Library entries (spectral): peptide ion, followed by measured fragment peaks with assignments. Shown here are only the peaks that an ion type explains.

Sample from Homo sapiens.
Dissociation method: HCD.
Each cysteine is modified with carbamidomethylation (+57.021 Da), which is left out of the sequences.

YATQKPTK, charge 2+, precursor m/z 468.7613
773.454|23 <y7+>
755.446|9 <y7-H2O+>
702.416|63 <y6+>
684.406|4 <y6-H2O+>
601.368|8 <y5+>
584.344|9 <y5-NH3+>
583.357|5 <y5-H2O+>
473.309|21 <y4+>
459.757|9 <p-H2O++>
455.303|7 <y4-H2O+>
446.200|2 <b4-H2O+>
387.231|8 <y7++>
378.225|10 <y7-H2O++>
358.209|5 <internal-TQK>
351.712|15 <y6++>
345.214|54 <y3+>
342.706|10 <y6-H2O++>
340.199|4 <internal-TQK-H2O>
336.154|4 <b3+>
327.203|13 <y3-H2O+>
318.145|3 <b3-H2O+>
301.152|2 <internal-ATQ>
283.141|5 <internal-ATQ-H2O>
257.161|3 <internal-QK>
248.161|7 <y2+>
235.108|30 <b2+>
230.148|3 <y2-H2O+>
230.114|21 <internal-TQ>
226.155|4 <internal-KP>
212.103|4 <internal-TQ-H2O>
207.113|83 <a2+>
199.108|4 <internal-PT>
173.092|3 <internal-AT>
155.082|2 <internal-AT-H2O>
147.113|12 <y1+>
136.076|100 <immonium Y>
130.087|8 <y1-NH3+>
129.103|24 <y1-H2O+>
Chance of being right: 99%

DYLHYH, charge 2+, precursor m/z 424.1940
569.291|23 <y4+>
551.282|1 <y4-H2O+>
529.248|2 <b4+>
501.252|1 <a4+>
456.206|26 <y3+>
414.219|27 <internal-YLH>
366.681|2 <y5++>
319.144|41 <y2+>
301.134|35 <y2-H2O+>
285.150|2 <y4++>
279.102|15 <b2+>
251.106|100 <a2+>
156.079|27 <y1+>
136.078|28 <immonium Y>
110.073|21 <immonium H>
Chance of being right: 98%

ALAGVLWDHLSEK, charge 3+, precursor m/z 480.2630
1027.514|22 <y8+>
914.441|49 <y7+>
896.423|9 <y7-H2O+>
728.359|32 <y6+>
627.832|31 <y11++>
613.336|19 <y5+>
592.310|16 <y10++>
563.797|3 <y9++>
552.258|3 <internal-LWDH>
514.266|28 <y8++>
505.264|2 <y8-H2O++>
476.270|4 <y4+>
457.721|7 <y7++>
449.712|2 <y7-NH3++ 13C>
449.214|2 <y7-NH3++>
439.173|2 <internal-WDH>
366.178|8 <internal-DHL>
363.189|10 <y3+>
345.175|2 <y3-H2O+>
341.218|8 <internal-LAGV>
300.172|2 <internal-LW>
272.176|2 <internal-LW-CO>
270.182|3 <internal-GVL>
256.166|4 <b3+>
251.151|2 <internal-HL>
228.135|33 <internal-AGV>
185.129|36 <b2+>
159.092|7 <immonium W>
157.134|100 <a2+>
157.098|4 <internal-GV>
147.114|9 <y1+>
130.087|3 <y1-NH3+>
129.103|13 <y1-H2O+>
110.072|2 <immonium H>
Chance of being right: 99%

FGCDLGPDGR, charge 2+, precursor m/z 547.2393
946.409|9 <y9+>
889.383|4 <y8+>
729.350|17 <y7+>
614.325|31 <y6+>
501.241|50 <y5+>
484.215|6 <y5-NH3+>
480.154|4 <b4+>
444.220|13 <y4+>
427.195|3 <y4-NH3+>
389.146|6 <internal-CDL>
365.127|8 <b3+>
347.165|3 <y3+>
333.085|10 <internal-GCD>
330.141|3 <y3-NH3+>
276.064|15 <internal-CD>
270.107|4 <internal-GPD>
232.140|64 <y2+>
218.059|5 <internal-GC>
215.114|4 <y2-NH3+>
213.087|4 <internal-PD>
205.097|13 <b2+>
190.064|3 <internal-GC-CO>
185.092|7 <internal-PD-CO>
177.102|12 <a2+>
175.119|20 <y1+>
158.092|7 <y1-NH3+>
155.082|3 <internal-GP>
133.043|34 <immonium C(cam)>
127.087|4 <internal-GP-CO>
120.081|100 <immonium F>
112.087|4 <immonium R-NH3>
86.097|30 <immonium L/I>
Chance of being right: 99%